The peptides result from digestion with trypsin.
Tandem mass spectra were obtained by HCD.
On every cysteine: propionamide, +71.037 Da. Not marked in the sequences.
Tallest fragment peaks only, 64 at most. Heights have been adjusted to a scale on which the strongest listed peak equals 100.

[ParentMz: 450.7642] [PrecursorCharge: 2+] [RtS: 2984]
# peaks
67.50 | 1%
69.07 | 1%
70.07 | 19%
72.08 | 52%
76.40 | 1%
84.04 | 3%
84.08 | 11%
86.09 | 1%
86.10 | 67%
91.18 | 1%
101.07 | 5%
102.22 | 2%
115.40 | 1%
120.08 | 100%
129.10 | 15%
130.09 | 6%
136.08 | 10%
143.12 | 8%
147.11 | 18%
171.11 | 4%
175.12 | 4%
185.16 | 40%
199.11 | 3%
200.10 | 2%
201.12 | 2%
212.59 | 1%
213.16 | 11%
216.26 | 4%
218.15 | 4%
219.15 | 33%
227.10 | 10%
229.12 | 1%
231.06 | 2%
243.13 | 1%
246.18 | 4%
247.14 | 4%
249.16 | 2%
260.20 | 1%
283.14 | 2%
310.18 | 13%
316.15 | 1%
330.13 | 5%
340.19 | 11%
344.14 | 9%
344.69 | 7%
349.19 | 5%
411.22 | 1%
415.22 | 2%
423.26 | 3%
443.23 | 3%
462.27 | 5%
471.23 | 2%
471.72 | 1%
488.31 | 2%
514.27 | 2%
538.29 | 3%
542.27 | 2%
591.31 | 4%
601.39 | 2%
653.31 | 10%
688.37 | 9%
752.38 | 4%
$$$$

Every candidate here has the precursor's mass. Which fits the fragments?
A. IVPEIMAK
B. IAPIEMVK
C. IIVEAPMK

Answer: A (IVPEIMAK). Matching b and y ions: 8 for A, 3 for B and 1 for C.

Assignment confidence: 99%
Ions assigned: 147.11 -> y1 | 218.15 -> y2 | 349.19 -> y3 | 462.27 -> y4 | 591.31 -> y5 | 688.37 -> y6 | 344.69 -> y6++ | 213.16 -> b2 | 129.10 -> y1-H2O | 130.09 -> y1-NH3 | 201.12 -> y2-NH3 | 185.16 -> a2 | 199.11 -> PE-CO internal | 227.10 -> PE internal | 243.13 -> EI internal | 340.19 -> PEI internal | 471.23 -> PEIM internal | 542.27 -> PEIMA internal | 70.07 -> Imm-P | 72.08 -> Imm-V | 84.04 -> Imm-E-H2O | 84.08 -> Imm-K-NH3 | 86.10 -> Imm-L/I
Probable second peptide in the scan: FVDDLYK [z=2] - 247.14 -> b2 | 310.18 -> y2 | 423.26 -> y3 | 538.29 -> y4 | 653.31 -> y5 | 752.38 -> y6